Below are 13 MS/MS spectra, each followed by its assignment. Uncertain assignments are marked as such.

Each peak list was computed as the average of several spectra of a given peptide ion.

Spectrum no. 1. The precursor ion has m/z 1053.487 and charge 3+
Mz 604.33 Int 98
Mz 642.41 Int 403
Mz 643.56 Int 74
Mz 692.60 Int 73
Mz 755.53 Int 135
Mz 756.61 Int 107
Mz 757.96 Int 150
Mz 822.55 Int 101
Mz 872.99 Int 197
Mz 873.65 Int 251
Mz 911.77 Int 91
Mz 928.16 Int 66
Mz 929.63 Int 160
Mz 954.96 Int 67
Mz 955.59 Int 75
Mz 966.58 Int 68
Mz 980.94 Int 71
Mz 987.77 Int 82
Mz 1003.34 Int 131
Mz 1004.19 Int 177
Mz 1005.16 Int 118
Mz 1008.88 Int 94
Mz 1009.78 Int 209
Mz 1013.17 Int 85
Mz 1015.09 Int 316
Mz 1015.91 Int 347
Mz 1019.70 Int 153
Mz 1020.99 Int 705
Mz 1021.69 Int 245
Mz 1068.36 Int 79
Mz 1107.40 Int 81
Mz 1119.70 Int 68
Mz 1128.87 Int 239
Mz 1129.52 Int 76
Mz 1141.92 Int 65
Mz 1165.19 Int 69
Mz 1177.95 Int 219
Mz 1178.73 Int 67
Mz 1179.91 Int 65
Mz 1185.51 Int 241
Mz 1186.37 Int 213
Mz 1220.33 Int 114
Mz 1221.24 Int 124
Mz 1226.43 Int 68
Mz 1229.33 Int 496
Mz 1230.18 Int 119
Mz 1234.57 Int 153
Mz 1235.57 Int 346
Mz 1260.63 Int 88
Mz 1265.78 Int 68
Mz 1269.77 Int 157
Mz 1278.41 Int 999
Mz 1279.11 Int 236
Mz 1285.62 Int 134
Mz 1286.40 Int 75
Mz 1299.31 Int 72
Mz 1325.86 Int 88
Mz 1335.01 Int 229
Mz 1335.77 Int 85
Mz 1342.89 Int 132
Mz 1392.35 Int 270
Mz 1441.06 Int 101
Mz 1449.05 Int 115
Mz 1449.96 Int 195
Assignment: NFDNLSNS[+79.9663]NSQITEMTNEQGVIPLREK, 0.65; or NFDNLSNSNS[+79.9663]QITEMTNEQGVIPLREK, 0.30
The fragments leave the site open.
Peak assignments for the leading candidate:
| m/z | ion |
|---|---|
| 1278.41 | y22(2+) |
| 1020.99 | p-98(3+) |
| 1229.33 | y22-98(2+) |
| 642.41 | y5 |
| 1015.91 | y26(3+) |
| 1021.69 | y9-18 |
| 1335.01 | y23(2+) |
| 1177.95 | y20(2+) |
| 872.99 | y15(2+) |
| 929.63 | y16(2+) |
| 1234.57 | y21(2+) |
| 757.96 | y13(2+) |
| 755.53 | y6 |
| 1285.62 | y23-98(2+) |
| 1342.89 | y24-98(2+) |
| 1449.05 | y25(2+) |
| 822.55 | y14(2+) |
| 604.33 | b5 |
| 911.77 | y8 |
| 1068.36 | b9-18 |
| 643.56 | y5 isotope |
| 692.60 | y12(2+) |
| 1265.78 | y11-17 |
| 966.58 | y25(3+) |
| 928.16 | y24(3+) |

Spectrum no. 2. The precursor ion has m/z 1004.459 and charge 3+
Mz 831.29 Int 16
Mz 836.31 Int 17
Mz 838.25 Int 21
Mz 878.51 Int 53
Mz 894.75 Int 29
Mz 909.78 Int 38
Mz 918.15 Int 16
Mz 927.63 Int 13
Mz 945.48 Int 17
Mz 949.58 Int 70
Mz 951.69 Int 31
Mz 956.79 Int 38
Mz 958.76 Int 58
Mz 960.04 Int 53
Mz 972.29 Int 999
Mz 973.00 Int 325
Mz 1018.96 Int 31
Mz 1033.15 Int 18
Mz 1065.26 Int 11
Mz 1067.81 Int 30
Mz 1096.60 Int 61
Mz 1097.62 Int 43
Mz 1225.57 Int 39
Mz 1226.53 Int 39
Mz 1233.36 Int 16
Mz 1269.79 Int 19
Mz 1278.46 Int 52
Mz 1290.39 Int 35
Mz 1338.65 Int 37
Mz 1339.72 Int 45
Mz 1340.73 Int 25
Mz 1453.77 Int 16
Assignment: GSTLGGENDLKRYS[+79.9663]DIEFASLNNDSTK, 0.55; or GSTLGGENDLKRY[+79.9663]SDIEFASLNNDSTK, 0.15; or GS[+79.9663]TLGGENDLKRYSDIEFASLNNDSTK, 0.15; or GST[+79.9663]LGGENDLKRYSDIEFASLNNDSTK, 0.10
The fragments leave the site open.
Peak assignments for the leading candidate:
| m/z | ion |
|---|---|
| 972.29 | p-98(3+) |
| 1096.60 | y10 |
| 958.76 | b17(2+) |
| 878.51 | y8 |
| 1278.46 | y23-98(2+) |
| 1097.62 | y10 isotope |
| 1225.57 | y11 |
| 909.78 | b17-98(2+) |
| 1338.65 | y12 |
| 1290.39 | b24-98(2+) |
| 1067.81 | b19(2+) |
| 1453.77 | y13 |

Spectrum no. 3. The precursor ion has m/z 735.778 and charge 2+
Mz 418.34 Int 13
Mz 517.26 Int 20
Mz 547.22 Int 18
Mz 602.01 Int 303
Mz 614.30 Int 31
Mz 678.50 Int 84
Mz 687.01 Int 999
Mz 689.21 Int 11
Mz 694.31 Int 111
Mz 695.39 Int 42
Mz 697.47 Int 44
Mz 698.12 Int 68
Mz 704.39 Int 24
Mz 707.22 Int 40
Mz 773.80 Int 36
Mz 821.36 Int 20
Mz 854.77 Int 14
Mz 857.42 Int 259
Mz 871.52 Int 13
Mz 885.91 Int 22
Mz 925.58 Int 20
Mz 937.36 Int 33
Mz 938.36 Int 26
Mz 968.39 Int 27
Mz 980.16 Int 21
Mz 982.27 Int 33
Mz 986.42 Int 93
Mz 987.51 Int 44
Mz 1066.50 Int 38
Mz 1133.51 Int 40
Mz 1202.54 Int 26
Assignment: LGS[+79.9663]FEYEEEC[+57.0215]K, 0.99
Calculated mass: 1469.5422 Da; Intensity explained: 80%; Backbone bonds with an ion: 4 of 10
Peak assignments:
| m/z | ion |
|---|---|
| 687.01 | p-98(2+) |
| 602.01 | y9-98(2+) |
| 857.42 | y6 |
| 694.31 | y5 |
| 986.42 | y7 |
| 987.51 | y7 isotope |
| 695.39 | y5 isotope |
| 1133.51 | y8 |
| 1066.50 | b9-98 |
| 937.36 | b8-98 |
| 614.30 | b5 |
| 968.39 | y7-18 |
| 1202.54 | y9-98 |
| 547.22 | y4-18 |

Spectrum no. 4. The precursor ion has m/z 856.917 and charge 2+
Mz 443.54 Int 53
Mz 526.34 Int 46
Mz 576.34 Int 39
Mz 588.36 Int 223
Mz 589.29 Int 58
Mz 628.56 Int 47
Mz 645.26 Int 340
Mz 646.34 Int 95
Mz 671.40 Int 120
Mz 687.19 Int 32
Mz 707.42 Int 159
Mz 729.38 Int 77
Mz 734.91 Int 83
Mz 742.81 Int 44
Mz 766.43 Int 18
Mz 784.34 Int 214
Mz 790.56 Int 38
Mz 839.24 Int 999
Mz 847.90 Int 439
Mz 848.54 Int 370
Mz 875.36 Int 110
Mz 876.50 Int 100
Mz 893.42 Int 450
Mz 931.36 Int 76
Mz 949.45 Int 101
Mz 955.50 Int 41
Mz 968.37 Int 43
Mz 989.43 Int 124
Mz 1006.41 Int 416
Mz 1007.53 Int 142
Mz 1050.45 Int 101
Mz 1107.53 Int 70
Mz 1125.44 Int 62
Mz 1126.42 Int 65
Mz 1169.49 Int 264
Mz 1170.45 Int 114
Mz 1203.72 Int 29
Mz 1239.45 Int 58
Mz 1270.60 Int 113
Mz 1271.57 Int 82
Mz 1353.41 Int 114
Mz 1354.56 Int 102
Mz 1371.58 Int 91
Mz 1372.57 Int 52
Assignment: DLITTYIM[+15.9949]TGNNNAR, 0.99
Calculated mass: 1711.8199 Da; Intensity explained: 64%; Backbone bonds with an ion: 10 of 14
Peak assignments:
| m/z | ion |
|---|---|
| 893.42 | y8 |
| 847.90 | p-18(2+) |
| 1006.41 | y9 |
| 645.26 | y6 |
| 1169.49 | y10 |
| 588.36 | y5 |
| 707.42 | b6 |
| 1007.53 | y9 isotope |
| 989.43 | y9-17 |
| 1353.41 | b12 |
| 1170.45 | y10 isotope |
| 1270.60 | y11 |
| 875.36 | y8-18 |
| 1354.56 | b12 isotope |
| 1050.45 | b9-18 |
| 949.45 | b8-18 |
| 646.34 | y6 isotope |
| 1371.58 | y12 |
| 1271.57 | y11 isotope |
| 729.38 | y7-17 |
| 1107.53 | b10-18 |
| 1125.44 | b10 |
| 1239.45 | b11 |
| 589.29 | y5 isotope |
| 1372.57 | y12 isotope |
| 526.34 | b5-18 |
| 742.81 | y13(2+) |
| 576.34 | y10-18(2+) |
| 790.56 | y14-18(2+) |

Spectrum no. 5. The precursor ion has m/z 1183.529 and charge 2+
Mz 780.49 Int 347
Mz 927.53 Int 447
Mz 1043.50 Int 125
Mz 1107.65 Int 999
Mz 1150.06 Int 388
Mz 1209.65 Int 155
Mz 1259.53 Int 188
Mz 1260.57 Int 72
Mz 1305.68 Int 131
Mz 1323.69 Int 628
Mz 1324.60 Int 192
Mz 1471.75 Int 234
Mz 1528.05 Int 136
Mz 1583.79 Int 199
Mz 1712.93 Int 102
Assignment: LT[+79.9663]TEEELFDTPLSFEEVMR, 0.30; or LTT[+79.9663]EEELFDTPLSFEEVMR, 0.30
The fragments leave the site open.
Peak assignments for the leading candidate:
| m/z | ion |
|---|---|
| 1107.65 | y9 |
| 1323.69 | y11 |
| 1583.79 | y13 |
| 1324.60 | y11 isotope |
| 1259.53 | b10 |
| 1305.68 | y11-18 |
| 1043.50 | b8 |
| 1712.93 | y14 |
| 1260.57 | b10 isotope |

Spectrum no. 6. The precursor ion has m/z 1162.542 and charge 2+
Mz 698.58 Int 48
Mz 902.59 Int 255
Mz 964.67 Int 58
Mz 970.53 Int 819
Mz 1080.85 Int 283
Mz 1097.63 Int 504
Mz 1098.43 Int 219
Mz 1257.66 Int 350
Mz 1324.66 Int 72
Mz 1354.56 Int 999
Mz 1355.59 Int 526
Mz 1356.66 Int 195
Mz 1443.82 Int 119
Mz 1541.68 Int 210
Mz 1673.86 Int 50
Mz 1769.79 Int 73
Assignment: EALIKNDADGNNS[+79.9663]GEENKVVK, 0.60
Peak assignments:
| m/z | ion |
|---|---|
| 1354.56 | y12 |
| 970.53 | b9 |
| 1355.59 | y12 isotope |
| 1080.85 | b20-18(2+) or b20-17(2+) |
| 902.59 | y8 |
| 1769.79 | y16 |
| 1324.66 | b13-98 |
| 698.58 | y6-18 |

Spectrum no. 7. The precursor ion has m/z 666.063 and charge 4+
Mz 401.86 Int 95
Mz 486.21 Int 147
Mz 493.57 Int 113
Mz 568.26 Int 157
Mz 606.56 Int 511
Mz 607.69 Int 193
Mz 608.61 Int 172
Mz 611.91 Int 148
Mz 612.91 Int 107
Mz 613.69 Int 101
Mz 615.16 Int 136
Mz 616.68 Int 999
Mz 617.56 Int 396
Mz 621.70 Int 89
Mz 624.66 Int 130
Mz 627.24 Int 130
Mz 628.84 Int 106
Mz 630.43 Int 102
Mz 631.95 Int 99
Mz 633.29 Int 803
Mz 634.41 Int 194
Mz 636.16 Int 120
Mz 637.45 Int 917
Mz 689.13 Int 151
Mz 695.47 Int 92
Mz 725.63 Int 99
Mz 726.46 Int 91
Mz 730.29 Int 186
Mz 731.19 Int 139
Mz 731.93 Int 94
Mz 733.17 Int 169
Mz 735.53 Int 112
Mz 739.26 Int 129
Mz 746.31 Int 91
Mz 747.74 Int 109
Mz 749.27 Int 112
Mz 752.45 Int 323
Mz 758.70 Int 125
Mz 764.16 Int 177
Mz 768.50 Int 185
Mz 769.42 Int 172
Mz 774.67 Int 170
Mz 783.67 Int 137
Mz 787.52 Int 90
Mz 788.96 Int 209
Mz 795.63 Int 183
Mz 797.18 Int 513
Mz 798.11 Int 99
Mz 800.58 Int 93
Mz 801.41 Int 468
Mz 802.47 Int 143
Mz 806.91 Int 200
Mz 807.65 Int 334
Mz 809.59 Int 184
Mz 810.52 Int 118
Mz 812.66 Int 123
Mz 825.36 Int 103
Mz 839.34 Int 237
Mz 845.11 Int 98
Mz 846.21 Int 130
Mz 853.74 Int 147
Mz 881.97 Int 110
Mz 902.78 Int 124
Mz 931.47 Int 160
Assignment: NKENEDQLDS[+79.9663]HNILEYNIHKK, 0.99
Calculated mass: 2660.2232 Da; Intensity explained: 11%; Backbone bonds with an ion: 5 of 20
Peak assignments:
| m/z | ion |
|---|---|
| 797.18 | y13-98(2+) |
| 730.29 | b6 |
| 809.59 | b13(2+) |
| 931.47 | y7 |
| 486.21 | b4 or b8(2+) |
| 846.21 | y13(2+) |
| 902.78 | y14(2+) |

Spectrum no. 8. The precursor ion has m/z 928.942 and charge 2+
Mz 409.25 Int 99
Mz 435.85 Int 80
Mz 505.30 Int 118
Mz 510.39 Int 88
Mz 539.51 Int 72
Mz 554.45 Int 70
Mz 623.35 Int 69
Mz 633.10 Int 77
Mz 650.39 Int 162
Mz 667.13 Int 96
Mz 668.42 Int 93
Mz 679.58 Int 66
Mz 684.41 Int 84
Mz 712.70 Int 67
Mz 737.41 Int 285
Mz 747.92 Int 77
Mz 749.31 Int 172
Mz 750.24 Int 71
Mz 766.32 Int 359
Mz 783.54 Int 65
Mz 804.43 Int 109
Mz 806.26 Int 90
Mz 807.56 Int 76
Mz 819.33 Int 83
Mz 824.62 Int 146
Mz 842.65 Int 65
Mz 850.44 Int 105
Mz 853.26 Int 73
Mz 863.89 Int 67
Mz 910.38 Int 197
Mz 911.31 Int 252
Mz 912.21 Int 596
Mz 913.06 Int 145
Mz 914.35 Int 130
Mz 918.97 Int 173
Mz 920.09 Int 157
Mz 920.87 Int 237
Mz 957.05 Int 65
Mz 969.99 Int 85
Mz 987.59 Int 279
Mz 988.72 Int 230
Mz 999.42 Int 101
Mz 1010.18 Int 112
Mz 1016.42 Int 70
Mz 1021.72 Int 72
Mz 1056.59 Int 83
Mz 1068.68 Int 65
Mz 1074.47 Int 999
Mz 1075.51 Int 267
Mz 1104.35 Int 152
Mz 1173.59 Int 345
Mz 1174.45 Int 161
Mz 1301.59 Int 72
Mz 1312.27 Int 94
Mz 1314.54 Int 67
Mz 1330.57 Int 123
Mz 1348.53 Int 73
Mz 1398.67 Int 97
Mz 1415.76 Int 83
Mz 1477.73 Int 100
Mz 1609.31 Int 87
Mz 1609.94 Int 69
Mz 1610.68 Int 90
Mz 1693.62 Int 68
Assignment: VNNNNQVSYSNLFDTK, 0.99
Calculated mass: 1855.8701 Da; Intensity explained: 46%; Backbone bonds with an ion: 10 of 15; Protein: Falcipain-3 (FP3, Q8IIL0)
Peak assignments:
| m/z | ion |
|---|---|
| 1074.47 | y9 |
| 766.32 | b7-17 |
| 1173.59 | y10 |
| 737.41 | y6 |
| 987.59 | y8 |
| 1075.51 | y9 isotope |
| 1174.45 | y10 isotope |
| 824.62 | y7 |
| 1330.57 | b12-17 |
| 1477.73 | b13-17 |
| 1398.67 | y12-17 |
| 667.13 | b6-17 |
| 510.39 | y4 |
| 684.41 | b6 |
| 1056.59 | y9-18 |
| 1415.76 | y12 |
| 807.56 | y7-17 |
| 853.26 | b8-17 |
| 1301.59 | y11 |
| 1016.42 | b9-17 |
| 1609.94 | b14 |
| 623.35 | y5 |
| 1693.62 | b15-17 |
| 783.54 | b7 |

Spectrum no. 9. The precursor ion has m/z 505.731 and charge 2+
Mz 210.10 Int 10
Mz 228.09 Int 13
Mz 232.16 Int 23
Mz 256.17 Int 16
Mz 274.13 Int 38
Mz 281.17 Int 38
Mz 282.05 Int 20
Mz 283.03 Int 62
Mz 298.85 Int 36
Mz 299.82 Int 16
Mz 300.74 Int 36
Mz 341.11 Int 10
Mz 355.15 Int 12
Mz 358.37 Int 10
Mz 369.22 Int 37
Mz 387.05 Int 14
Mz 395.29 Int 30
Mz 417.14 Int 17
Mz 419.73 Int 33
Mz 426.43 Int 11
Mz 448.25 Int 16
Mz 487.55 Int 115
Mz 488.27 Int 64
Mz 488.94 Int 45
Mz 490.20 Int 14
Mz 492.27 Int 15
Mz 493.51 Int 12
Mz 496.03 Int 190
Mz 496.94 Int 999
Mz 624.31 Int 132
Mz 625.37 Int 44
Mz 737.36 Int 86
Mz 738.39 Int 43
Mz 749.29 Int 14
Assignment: DGTLDNYGR, 0.99
Calculated mass: 1009.4465 Da; Intensity explained: 63%; Backbone bonds with an ion: 5 of 8
Peak assignments:
| m/z | ion |
|---|---|
| 496.94 | p-18(2+) |
| 624.31 | y5 |
| 737.36 | y6 |
| 625.37 | y5 isotope |
| 738.39 | y6 isotope |
| 274.13 | b3 |
| 419.73 | y7(2+) |
| 395.29 | y3 |
| 232.16 | y2 |

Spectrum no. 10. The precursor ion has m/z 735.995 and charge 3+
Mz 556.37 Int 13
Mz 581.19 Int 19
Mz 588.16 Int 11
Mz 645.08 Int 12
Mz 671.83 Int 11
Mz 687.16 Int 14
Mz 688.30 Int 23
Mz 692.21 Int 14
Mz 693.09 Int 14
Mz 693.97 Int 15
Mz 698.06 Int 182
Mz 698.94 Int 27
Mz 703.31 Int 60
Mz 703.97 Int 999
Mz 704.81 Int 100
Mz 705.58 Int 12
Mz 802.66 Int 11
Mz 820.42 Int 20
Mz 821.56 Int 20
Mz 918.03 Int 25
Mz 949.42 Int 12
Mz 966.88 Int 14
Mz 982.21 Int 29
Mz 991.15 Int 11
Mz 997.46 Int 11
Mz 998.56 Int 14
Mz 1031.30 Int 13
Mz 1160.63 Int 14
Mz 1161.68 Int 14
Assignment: NSRDDS[+79.9663]YKYYESITEKK, 0.65; or NS[+79.9663]RDDSYKYYESITEKK, 0.20; or NSRDDSY[+79.9663]KYYESITEKK, 0.05
The fragments leave the site open.
Peak assignments for the leading candidate:
| m/z | ion |
|---|---|
| 698.06 | y16(3+) |
| 703.31 | p-98(3+) |
| 688.30 | y6-17 |
| 820.42 | b7-98 |

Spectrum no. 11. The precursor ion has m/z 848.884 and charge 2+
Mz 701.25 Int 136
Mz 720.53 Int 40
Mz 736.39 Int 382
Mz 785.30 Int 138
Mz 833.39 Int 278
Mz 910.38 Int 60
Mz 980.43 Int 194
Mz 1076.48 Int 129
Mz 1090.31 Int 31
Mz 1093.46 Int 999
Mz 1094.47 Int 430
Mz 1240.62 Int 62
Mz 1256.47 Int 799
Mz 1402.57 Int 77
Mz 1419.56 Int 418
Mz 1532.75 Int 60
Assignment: YNYYNENFTNNIK, 0.90
Calculated mass: 1695.7529 Da; Intensity explained: 88%; Backbone bonds with an ion: 4 of 12
Peak assignments:
| m/z | ion |
|---|---|
| 1093.46 | y9 |
| 1256.47 | y10 |
| 1094.47 | y9 isotope |
| 1419.56 | y11 |
| 736.39 | y6 |
| 833.39 | y7-17 |
| 701.25 | b5-17 |
| 1076.48 | y9-17 |
| 1402.57 | y11-17 |
| 1532.75 | b12-18 |
| 1090.31 | b8-18 |

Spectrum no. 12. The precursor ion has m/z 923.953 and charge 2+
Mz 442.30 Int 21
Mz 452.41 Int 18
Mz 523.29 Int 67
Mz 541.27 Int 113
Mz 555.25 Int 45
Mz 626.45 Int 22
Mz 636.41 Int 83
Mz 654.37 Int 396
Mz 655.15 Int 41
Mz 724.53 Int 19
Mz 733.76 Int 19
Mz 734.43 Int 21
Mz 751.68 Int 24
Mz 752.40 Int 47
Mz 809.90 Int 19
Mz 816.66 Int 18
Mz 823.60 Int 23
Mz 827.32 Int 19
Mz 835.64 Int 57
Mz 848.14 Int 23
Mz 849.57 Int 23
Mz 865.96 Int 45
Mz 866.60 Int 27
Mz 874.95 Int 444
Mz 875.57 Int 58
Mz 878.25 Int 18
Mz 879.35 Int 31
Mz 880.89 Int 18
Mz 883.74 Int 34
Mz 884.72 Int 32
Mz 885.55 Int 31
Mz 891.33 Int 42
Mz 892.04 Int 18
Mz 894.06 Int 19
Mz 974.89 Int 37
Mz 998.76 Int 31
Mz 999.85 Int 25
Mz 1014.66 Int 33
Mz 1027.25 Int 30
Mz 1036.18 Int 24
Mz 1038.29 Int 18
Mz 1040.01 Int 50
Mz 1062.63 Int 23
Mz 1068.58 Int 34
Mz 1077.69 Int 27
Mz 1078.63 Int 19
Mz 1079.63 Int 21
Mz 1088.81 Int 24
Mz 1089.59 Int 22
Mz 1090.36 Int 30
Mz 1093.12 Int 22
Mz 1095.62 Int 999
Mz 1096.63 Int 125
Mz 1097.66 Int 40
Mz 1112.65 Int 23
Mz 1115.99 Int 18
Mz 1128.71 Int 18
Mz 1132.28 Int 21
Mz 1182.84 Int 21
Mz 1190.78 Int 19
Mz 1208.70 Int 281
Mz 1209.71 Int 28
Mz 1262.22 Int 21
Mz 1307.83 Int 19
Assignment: VAS[+79.9663]DSVLPYSNNFILK, 0.65; or VASDS[+79.9663]VLPYSNNFILK, 0.25
The fragments leave the site open.
Peak assignments for the leading candidate:
| m/z | ion |
|---|---|
| 1095.62 | y9 |
| 874.95 | p-98(2+) |
| 654.37 | b7-98 |
| 1208.70 | y10 |
| 1096.63 | y9 isotope |
| 541.27 | b6-98 |
| 835.64 | y7 |
| 752.40 | b7 |
| 1209.71 | y10 isotope |
| 1077.69 | y9-18 |
| 849.57 | b8 |
| 734.43 | b7-18 |
| 442.30 | b5-98 |

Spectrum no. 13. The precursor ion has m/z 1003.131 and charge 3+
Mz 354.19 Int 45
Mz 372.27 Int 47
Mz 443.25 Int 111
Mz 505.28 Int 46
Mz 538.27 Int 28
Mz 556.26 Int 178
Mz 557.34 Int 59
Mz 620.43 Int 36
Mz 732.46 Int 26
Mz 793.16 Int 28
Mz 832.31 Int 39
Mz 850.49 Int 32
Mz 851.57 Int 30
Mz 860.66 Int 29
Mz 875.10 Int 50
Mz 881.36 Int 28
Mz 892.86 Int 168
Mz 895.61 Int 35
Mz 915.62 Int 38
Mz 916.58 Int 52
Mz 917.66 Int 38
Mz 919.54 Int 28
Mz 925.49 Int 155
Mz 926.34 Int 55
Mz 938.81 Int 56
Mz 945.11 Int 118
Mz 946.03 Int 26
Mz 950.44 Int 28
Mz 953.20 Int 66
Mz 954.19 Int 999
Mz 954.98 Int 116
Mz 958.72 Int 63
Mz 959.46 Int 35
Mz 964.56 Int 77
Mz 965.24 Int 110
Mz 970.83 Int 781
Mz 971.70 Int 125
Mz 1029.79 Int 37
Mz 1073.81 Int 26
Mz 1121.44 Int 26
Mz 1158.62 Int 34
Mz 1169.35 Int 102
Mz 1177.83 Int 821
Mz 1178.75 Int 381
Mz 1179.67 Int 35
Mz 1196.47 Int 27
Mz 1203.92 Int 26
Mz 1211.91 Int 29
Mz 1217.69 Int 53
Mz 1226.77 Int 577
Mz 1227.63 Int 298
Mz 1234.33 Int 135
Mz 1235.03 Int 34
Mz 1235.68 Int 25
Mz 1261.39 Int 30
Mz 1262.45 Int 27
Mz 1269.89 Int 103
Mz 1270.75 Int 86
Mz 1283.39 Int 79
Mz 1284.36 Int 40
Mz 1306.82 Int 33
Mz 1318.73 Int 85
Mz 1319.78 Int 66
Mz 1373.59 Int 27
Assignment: SFHAIPIEVFS[+79.9663]DTEDEKSYNIMNIK, 0.80; or SFHAIPIEVFSDTEDEKS[+79.9663]YNIMNIK, 0.10; or SFHAIPIEVFSDT[+79.9663]EDEKSYNIMNIK, 0.05
The fragments leave the site open.
Peak assignments for the leading candidate:
| m/z | ion |
|---|---|
| 1177.83 | y19(2+) or y20-98(2+) |
| 970.83 | p-98(3+) |
| 1226.77 | y20(2+) |
| 556.26 | b5 |
| 1234.33 | y21-98(2+) |
| 443.25 | b4 |
| 1269.89 | y22-98(2+) |
| 1169.35 | y19-18(2+) or y19-17(2+) |
| 1318.73 | y22(2+) |
| 1283.39 | y21(2+) |
| 958.72 | y16-98(2+) |
| 557.34 | b5 isotope |
| 372.27 | b3 |
| 505.28 | y4 |
| 354.19 | b3-18 |
| 850.49 | y14(2+) |
| 793.16 | y13(2+) |
| 538.27 | b5-18 |
| 1121.44 | y18(2+) |
| 732.46 | y6 |

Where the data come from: The sample material stems from Plasmodium falciparum. For these spectra the fragmentation method was CID. Low-resolution MS/MS; allow 0.5 m/z on fragment masses.